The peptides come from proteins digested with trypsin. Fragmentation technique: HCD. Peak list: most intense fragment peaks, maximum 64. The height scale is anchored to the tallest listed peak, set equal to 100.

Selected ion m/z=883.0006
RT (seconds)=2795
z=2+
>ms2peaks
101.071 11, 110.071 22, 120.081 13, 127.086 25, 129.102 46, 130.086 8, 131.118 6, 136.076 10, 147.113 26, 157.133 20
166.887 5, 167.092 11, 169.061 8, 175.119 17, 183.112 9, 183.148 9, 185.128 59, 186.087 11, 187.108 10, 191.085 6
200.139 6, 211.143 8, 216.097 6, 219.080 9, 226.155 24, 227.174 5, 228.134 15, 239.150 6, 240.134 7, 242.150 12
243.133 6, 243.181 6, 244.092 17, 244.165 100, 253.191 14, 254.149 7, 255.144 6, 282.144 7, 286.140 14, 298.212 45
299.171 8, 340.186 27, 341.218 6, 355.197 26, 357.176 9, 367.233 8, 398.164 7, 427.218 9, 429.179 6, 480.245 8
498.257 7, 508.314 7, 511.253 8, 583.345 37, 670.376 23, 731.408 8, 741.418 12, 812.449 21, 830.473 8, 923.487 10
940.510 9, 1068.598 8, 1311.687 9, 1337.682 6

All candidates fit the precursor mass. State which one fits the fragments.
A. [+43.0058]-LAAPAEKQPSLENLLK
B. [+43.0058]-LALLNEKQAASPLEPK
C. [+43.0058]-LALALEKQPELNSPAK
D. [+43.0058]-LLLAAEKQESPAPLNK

B: [+43.0058]-LALLNEKQAASPLEPK.

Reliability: 99%
Annotation: 101.07 -> imm Q, 129.10 -> a1, 130.09 -> y1-NH3, 147.11 -> y1, 200.14 -> a2, 226.16 -> y2-H2O, 228.13 -> b2, 244.17 -> y2, 298.21 -> internal ALL, 340.19 -> internal PLE, 341.22 -> b3, 355.20 -> y3-H2O, 357.18 -> internal LNE, 427.22 -> internal SPLE, 583.35 -> y5, 670.38 -> y6, 741.42 -> y7, 812.45 -> y8, 923.49 -> y9-NH3, 940.51 -> y9, 1068.60 -> y10, 1311.69 -> y12